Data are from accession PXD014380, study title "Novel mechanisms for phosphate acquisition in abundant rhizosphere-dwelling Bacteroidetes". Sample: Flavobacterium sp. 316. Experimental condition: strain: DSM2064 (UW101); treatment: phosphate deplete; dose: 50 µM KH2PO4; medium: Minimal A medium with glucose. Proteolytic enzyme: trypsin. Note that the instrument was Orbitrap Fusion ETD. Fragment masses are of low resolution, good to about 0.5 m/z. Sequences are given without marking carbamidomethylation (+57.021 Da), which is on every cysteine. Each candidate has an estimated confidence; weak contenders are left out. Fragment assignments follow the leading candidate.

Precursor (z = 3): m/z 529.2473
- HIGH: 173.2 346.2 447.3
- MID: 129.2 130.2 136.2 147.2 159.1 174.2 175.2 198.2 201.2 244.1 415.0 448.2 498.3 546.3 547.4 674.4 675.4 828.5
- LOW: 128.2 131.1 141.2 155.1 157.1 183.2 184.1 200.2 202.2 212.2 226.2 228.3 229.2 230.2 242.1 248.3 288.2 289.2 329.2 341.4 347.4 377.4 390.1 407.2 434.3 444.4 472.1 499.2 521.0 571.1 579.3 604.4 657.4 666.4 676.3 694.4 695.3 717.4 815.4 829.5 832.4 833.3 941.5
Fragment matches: 175.2 (y1), 289.2 (y2), 346.2 (y3), 447.3 (y4), 546.3 (y5), 674.4 (y6), 832.4 (y8), 201.2 (b2), 444.4 (b4), 157.1 (y1-H2O), 657.4 (y6-NH3), 183.2 (b2-H2O), 173.2 (a2), 579.3 (a5), 136.2 (imm(Y)), 448.2 (y4 iso1), 547.4 (y5 iso1), 675.4 (y6 iso1)
Assignment: TVQDYM(+15.99)GTQVTGNR
Confidence in the match: firm, 99%
Next best: none found
Mods: oxidation on M6
Monoisotopic mass: 1584.7202 Da
Mass error: -0.1 ppm
Bonds covered: 9 of 13
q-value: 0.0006
From protein: GldK (pkn1_2, A0A1G5KD68)
Residues: 449-462
Precursor neutral mass: 1584.720 Da
Stretches of unproven order: T1-V2, Q3-D4, Y5-M6, G7-T8